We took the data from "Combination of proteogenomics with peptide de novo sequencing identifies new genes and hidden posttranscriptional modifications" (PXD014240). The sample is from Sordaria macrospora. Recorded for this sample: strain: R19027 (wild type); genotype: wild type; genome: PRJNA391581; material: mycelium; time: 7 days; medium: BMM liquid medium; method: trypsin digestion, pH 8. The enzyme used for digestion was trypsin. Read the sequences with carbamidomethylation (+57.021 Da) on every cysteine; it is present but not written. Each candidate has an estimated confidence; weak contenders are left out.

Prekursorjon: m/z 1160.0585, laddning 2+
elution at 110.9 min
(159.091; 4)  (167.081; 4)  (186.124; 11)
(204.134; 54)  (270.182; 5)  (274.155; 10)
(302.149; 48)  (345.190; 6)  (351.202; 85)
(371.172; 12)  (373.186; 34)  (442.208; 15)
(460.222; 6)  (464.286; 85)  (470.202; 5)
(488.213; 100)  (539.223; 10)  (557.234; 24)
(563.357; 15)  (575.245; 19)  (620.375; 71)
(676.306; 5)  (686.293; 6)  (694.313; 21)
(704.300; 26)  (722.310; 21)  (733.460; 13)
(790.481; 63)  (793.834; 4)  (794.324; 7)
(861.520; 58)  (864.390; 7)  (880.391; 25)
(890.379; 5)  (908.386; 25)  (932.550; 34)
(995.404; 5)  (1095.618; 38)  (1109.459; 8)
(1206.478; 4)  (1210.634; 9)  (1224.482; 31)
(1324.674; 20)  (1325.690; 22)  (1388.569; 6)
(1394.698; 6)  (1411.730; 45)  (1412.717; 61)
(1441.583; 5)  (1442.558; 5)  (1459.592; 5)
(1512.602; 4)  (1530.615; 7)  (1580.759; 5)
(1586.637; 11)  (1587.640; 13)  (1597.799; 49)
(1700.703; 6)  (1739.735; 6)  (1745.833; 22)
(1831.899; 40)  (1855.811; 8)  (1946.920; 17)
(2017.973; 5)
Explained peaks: 204.134 is y_2 +GK, 351.202 is y_3 +F, 464.286 is y_4 +L, 563.357 is y_5 +V, 620.375 is y_6 +G, 733.460 is y_7 +L, 790.481 is y_8 +G, 861.520 is y_9 +A, 932.550 is y_10 +A, 1095.618 is y_11 +Y, 1210.634 is y_12 +D, 1324.674 is y_13 +N, 1411.730 is y_14 +S, 1597.799 is y_15 +W, 1831.899 is y_17 +SF, 1946.920 is y_18 +D, 2017.973 is y_19 +A, 302.149 is b_3 +PGF, 373.186 is b_4 +A, 488.213 is b_5 +D, 575.245 is b_6 +S, 722.310 is b_7 +F, 908.386 is b_8 +W, 1109.459 is b_10 +SN, 1224.482 is b_11 +D, 1586.637 is b_15, 1855.811 is b_18 +LGV, 186.124 is y_2-H2O, 1394.698 is y_14-NH3, 1580.759 is y_15-NH3, 470.202 is b_5-H2O, 557.234 is b_6-H2O, 704.300 is b_7-H2O, 890.379 is b_8-H2O, 1206.478 is b_11-H2O, 1441.583 is b_13-NH3, 1512.602 is b_14-NH3, 1739.735 is b_17-NH3, 274.155 is a_3, 345.190 is a_4, 694.313 is a_7, 880.391 is a_8, 270.182 is internal LGV, 159.091 is imm(W), 1587.640 is b_15 isotope
Call: PGFADSFWSNDYAAGLGVLFGK, confident
Elemental formula: C110H151N25O31
Calculated mass: 2318.1008 Da
Mass error: +0.7 ppm
Share of listed intensity explained: 85%
Bonds covered: 18 of 21
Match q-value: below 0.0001
Species: Sordaria macrospora
Neutral mass: 2318.102 Da
Stretches of unproven order: P1-F3, G21-K22